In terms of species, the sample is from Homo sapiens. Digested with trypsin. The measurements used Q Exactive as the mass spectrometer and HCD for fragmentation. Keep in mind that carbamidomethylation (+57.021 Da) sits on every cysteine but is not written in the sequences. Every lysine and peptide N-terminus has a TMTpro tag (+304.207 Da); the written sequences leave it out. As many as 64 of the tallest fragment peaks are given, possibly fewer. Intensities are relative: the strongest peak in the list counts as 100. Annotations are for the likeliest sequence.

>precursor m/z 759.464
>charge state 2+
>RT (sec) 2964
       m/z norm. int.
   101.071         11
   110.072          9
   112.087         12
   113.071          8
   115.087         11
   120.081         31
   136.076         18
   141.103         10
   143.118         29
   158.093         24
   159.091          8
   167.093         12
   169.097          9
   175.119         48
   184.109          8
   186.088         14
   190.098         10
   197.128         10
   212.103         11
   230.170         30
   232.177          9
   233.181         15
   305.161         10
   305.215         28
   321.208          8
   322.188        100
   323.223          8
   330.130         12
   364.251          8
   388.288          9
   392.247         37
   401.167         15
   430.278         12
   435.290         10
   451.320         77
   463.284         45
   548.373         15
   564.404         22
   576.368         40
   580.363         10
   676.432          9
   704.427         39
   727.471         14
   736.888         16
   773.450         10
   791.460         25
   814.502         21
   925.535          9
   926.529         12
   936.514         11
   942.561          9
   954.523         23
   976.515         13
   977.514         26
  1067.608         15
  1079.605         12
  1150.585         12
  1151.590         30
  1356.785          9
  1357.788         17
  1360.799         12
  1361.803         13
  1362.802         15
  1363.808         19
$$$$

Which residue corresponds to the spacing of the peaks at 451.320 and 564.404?
The interval measures 113.084 and matches leucine or isoleucine (L/I), residue mass 113.084.

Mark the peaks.
ion	m/z
y1 +K	451.320
y2 +L	564.404
y3 +Y	727.471
y4 +S	814.502
y5 +Q	942.561
b1 +S	392.247
b2 +A	463.284
b3 +L	576.368
b4 +Q	704.427
b5 +S	791.460
b6 +Y	954.523
b7 +L	1067.608
y5-NH3	925.535
b5-H2O	773.450
b6-H2O	936.514
a1	364.251
a2	435.290
a3	548.373
a4	676.432
a6	926.529
immonium Q	101.071
immonium Y	136.076
intact tag	305.215

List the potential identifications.
SALQSYLK
Probability correct: 0.99

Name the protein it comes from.
Transcription termination factor 2 (TTF2, Q9UNY4), residues 864 to 871.

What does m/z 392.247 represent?
Ion: b1. m/z: 392.247. Corresponds to the first residue (S), charge 1+.